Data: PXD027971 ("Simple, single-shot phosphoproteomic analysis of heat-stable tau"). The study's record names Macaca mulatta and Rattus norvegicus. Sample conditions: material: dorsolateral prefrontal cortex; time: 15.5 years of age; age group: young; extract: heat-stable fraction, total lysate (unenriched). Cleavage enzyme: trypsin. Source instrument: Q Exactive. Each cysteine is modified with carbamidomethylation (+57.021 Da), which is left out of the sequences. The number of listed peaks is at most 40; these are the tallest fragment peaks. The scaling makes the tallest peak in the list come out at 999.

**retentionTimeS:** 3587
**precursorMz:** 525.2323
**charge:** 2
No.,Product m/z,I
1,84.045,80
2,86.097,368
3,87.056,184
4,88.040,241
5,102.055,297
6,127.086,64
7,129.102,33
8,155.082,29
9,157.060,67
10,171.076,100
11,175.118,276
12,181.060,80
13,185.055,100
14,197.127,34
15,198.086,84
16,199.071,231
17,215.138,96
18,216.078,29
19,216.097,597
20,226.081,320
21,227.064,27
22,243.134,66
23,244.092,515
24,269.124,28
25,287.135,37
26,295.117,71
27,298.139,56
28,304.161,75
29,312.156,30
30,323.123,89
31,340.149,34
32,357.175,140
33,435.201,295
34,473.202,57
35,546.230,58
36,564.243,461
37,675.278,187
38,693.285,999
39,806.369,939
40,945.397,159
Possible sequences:
1. NELEEMQ(deam)R | 99%
Chemical formula: C41H68N12O18S
Calculated mass: 1048.4495 Da
Precursor error: +0.5 ppm
Intensity explained: 79%
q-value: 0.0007
Neutral mass: 1048.450 Da
Fragment matches:
175.118  y1
304.161  y2
435.201  y3
564.243  y4
693.285  y5
806.369  y6
244.092  b2
357.175  b3
287.135  y2-NH3
546.230  y4-H2O
675.278  y5-H2O
226.081  b2-H2O
227.064  b2-NH3
340.149  b3-NH3
87.056  a1
216.097  a2
215.138  int(EL-CO)
243.134  int(EL)
84.045  imm. E-H2O
86.097  imm. L/I
102.055  imm. E